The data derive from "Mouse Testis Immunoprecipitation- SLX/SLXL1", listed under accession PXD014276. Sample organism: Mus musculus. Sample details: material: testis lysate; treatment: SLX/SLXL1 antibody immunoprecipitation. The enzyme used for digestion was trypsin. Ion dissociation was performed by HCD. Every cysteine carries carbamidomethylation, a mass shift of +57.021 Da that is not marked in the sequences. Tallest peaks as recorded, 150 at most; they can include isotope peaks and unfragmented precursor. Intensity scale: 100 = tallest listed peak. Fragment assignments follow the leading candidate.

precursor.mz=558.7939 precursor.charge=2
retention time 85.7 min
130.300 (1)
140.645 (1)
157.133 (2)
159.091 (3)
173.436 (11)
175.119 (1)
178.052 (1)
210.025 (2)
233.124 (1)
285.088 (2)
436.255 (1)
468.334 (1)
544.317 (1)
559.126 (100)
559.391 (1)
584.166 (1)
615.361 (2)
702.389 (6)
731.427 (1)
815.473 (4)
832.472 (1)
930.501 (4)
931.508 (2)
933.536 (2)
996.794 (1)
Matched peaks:
ion	m/z
Imm-W	159.091
y1	175.119
y4	544.317
y5	615.361
y6	702.389
y7	815.473
y8	930.501
y8 13C	931.508
Candidates, best first:
1. WDLSAQQIR (0.99)
Chemical formula: C49H77N15O15 | Precursor error: +0.8 ppm | Explained intensity: 15% | Cleavages seen: 6 of 8 | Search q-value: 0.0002 | Protein's organism: Mus musculus | Observed mass: 1115.573 Da | Order not fixed by the main ion series: Q6-I8